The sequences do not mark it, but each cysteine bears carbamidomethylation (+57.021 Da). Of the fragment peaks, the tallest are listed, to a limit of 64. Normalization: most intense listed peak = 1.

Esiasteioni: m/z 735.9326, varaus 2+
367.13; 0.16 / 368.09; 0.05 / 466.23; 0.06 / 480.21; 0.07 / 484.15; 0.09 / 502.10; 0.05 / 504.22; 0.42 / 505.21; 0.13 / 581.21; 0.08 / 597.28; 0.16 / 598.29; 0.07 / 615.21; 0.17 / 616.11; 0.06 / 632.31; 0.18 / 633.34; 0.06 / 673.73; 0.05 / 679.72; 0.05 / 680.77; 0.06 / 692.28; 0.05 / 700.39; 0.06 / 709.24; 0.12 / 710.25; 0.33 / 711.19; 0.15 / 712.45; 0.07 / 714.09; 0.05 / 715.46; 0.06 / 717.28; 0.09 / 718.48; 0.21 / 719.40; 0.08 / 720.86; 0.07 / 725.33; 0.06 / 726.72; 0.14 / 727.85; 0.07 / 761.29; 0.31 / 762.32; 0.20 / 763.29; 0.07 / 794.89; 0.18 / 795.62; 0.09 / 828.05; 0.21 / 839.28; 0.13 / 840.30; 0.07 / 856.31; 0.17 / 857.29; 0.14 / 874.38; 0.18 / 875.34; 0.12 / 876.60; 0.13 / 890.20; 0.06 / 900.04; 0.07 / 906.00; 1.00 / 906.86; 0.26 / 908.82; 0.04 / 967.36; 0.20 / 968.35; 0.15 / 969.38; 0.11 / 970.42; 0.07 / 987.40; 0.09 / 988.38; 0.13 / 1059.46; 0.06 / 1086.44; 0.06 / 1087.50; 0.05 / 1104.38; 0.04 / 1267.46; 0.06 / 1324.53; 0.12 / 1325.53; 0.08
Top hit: LGELALLEQPFIK
Probability: 0.99
Modified residues: none | Calculated mass: 1469.8494 Da | Error: +0.9 ppm | Cleavages seen: 6 of 12 | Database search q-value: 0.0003 | Observed mass: 1469.851 Da
Fragment matches: 504.22 y4, 632.31 y5, 761.29 y6, 874.38 y7, 987.40 y8, 484.15 b5, 597.28 b6, 710.25 b7, 839.28 b8, 967.36 b9, 1324.53 b12, 615.21 y5-NH3, 856.31 y7-H2O, 466.23 b5-H2O, 692.28 b7-H2O, 726.72 p-H2O 2+, 505.21 y4 iso1, 598.29 b6 iso1, 616.11 y5-NH3 iso1, 633.34 y5 iso1, 711.19 b7 iso1, 840.30 b8 iso1, 875.34 y7 iso1, 968.35 b9 iso1, 1325.53 b12 iso1

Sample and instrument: Protease: trypsin. Fragmentation: CID. Fragment tolerance: 0.5 m/z.